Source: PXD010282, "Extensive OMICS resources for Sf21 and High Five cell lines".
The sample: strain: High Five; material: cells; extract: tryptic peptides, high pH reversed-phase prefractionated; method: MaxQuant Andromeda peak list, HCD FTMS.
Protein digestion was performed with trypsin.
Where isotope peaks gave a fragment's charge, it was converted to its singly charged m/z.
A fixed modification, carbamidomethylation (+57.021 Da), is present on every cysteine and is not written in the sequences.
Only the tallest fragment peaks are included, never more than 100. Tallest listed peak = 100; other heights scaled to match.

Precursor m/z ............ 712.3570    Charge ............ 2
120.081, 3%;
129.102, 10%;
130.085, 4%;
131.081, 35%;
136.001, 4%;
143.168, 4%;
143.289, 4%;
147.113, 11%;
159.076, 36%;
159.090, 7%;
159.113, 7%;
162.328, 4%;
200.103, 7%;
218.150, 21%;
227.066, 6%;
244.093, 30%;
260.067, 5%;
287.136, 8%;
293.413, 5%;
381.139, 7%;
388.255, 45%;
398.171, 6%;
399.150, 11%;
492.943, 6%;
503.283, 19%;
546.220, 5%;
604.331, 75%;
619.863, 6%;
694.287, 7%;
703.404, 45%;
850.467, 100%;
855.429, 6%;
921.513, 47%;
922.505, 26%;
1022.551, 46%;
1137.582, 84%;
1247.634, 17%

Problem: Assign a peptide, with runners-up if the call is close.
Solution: SAQDTAFVTN(deam)GLAK, firm

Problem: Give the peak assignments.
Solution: imm F 120.081, y1-H2O 129.102, y1-NH3 130.085, a2 131.081, y1 147.113, b2 159.076, int. AQ 200.103, y2 218.150, int. QD 244.093, b3 287.136, y4 388.255, y5 503.283, y6 604.331, y7 703.404, y8 850.467, y9 921.513, y10 1022.551, y11 1137.582, y12-H2O 1247.634

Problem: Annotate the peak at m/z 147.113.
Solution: m/z 147.113 is y1: the last residue (K), charge 1+.

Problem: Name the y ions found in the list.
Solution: y1, y2, y4, y5, y6, y7, y8, y9, y10 and y11.

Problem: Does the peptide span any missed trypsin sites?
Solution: Zero.